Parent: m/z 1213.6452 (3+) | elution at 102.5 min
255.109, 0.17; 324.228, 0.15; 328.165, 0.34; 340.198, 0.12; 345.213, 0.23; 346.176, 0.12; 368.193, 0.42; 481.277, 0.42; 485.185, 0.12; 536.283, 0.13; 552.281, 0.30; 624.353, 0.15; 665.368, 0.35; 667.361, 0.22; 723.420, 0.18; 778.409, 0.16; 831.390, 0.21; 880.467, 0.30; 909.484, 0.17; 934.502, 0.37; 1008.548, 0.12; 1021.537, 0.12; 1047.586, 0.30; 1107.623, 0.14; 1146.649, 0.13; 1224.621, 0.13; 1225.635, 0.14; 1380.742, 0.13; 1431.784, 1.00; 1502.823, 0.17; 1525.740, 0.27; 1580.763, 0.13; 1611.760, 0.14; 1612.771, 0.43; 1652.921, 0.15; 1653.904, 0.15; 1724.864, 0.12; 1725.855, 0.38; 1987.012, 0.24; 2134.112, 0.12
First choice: (carb)-NPILWNVADVVIKFPEEEAPSTVLSQNLFTPK, strong, 90%
Mods: carbamylation on the N-terminus; Intensity explained: 58%; Backbone bonds with an ion: 13 of 31; Source protein: Dolichyl-diphosphooligosaccharide--protein glycosyltransferase subunit 2 (RPN2, P04844); Protein positions: 492-523; Residues whose order the peaks leave open: N1-P2, N6-V7, A8-F14, P15-E18, P20-S21, S25-F29, T30-K32
Peak assignments: y13 (1431.784), b3 (368.193), b4 (481.277), y8 (934.502), internal FTP-H2O (328.165), y9 (1047.586), b7 (880.467), y18 (1987.012), y3 (345.213), b5 (667.361), internal PILWNV (723.420), y14 (1502.823), b2 (255.109), b14 (1652.921), y11^2 (624.353), internal PIL (324.228), y10 (1146.649), a3 (340.198), internal FTP (346.176), internal PEEE (485.185)

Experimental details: The sample material stems from Homo sapiens. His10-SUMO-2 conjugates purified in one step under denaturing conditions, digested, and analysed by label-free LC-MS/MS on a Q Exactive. Experimental condition: strain: U2OS; treatment: hydroxyurea; time: 2 h; extract: His10-SUMO-2 conjugate purification (denaturing). The sample was digested using trypsin. Fragment ions were generated by HCD.